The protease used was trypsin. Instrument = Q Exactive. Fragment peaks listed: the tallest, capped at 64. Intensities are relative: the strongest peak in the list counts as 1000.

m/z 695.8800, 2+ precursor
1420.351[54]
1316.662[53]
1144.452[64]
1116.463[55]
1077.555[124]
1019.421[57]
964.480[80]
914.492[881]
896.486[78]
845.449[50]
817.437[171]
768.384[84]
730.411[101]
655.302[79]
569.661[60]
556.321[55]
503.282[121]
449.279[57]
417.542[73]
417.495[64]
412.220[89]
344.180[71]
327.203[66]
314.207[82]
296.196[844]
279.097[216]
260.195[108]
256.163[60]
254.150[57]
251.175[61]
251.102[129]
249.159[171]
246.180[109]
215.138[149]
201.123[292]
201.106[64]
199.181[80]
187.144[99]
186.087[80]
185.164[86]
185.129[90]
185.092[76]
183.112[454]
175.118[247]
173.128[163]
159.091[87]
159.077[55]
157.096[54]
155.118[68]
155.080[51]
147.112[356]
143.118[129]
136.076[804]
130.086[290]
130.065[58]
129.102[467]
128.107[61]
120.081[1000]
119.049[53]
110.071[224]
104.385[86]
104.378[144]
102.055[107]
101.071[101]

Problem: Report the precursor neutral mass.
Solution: Applying (m/z − 1.00728) × 2 yields 1389.745 Da.

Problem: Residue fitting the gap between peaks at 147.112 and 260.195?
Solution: A difference of 113.083 is observed; it matches leucine or isoleucine (L/I), residue mass 113.084.

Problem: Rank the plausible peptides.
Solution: VTLYPSGGLGGELK [99%]

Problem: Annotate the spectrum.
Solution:
147.112	y1
260.195	y2
503.282	y5
730.411	y8
817.437	y9
914.492	y10
1077.555	y11
201.123	b2
314.207	b3
129.102	y1-H2O
130.086	y1-NH3
896.486	y10-H2O
183.112	b2-H2O
296.196	b3-H2O
173.128	a2
157.096	int. PS-CO
185.092	int. PS
187.144	int. TL-CO
215.138	int. TL
412.220	int. PSGGL
102.055	Imm-E
136.076	Imm-Y

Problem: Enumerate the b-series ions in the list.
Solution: b2 and b3.